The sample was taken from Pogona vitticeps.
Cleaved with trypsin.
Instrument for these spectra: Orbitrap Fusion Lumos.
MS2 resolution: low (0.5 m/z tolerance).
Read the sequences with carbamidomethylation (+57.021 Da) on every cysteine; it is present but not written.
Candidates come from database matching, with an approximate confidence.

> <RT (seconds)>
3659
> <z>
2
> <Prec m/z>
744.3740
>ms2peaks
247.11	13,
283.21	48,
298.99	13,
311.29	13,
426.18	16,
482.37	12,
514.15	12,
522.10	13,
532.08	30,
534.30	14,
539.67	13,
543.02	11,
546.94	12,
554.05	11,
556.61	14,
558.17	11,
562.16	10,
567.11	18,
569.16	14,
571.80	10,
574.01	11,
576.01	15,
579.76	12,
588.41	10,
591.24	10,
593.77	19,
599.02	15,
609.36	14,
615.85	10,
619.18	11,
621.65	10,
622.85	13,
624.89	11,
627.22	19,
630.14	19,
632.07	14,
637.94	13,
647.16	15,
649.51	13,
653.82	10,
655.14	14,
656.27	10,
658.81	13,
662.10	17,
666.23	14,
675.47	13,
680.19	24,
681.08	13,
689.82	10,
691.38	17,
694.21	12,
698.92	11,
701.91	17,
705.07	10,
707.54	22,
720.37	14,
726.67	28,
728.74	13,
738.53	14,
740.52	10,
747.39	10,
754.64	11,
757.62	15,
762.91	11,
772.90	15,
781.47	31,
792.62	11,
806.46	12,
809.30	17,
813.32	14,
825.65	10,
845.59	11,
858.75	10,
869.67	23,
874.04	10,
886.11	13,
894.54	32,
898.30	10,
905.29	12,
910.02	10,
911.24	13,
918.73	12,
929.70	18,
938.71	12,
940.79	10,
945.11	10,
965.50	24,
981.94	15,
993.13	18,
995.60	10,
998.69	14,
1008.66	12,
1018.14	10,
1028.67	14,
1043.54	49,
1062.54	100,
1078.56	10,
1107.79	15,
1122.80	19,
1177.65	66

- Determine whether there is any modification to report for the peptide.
  Nope.

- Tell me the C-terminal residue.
  K, that is, lysine.

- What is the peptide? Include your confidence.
  YFDPALTEYLQK [secure]

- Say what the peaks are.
  680.19 -> y5, 781.47 -> y6, 894.54 -> y7, 965.50 -> y8, 1062.54 -> y9, 1177.65 -> y10, 311.29 -> b2, 426.18 -> b3, 283.21 -> a2, 681.08 -> y5 13C

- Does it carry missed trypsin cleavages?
  No site was missed.